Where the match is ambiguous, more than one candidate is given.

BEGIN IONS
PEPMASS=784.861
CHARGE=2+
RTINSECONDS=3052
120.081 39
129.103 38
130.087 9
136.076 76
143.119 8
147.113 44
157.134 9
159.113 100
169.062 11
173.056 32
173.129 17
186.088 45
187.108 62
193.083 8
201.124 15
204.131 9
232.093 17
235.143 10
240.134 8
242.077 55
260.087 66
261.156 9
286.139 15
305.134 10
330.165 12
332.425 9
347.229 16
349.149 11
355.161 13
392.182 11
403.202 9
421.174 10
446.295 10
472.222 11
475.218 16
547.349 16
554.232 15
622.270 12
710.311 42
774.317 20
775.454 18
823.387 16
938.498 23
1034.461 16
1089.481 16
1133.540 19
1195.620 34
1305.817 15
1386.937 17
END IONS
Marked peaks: 147.113 is y1 | 554.232 is y4 | 774.317 is y6 | 1034.461 is y8 | 187.108 is b2 | 129.103 is y1-H2O | 130.087 is y1-NH3 | 1133.540 is y9-CH4SO | 355.161 is b4-NH3 | 159.113 is a2 | 349.149 is GQY internal | 120.081 is imm F | 136.076 is imm Y
Sequences that fit:
1. SVGQYFIGYM(ox)EMK - low
2. SVGQYFIGYMEM(ox)K - very low
Protein: Long-chain-fatty-acid--CoA ligase (TPE_2471, S5ZWY0) | Observed mass: 1567.707 Da

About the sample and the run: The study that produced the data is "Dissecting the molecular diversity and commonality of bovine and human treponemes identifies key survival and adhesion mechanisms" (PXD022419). Sample conditions: organism: Treponema pedis; material: cell pellet. The sample was digested using trypsin. The peptides were measured on Q Exactive.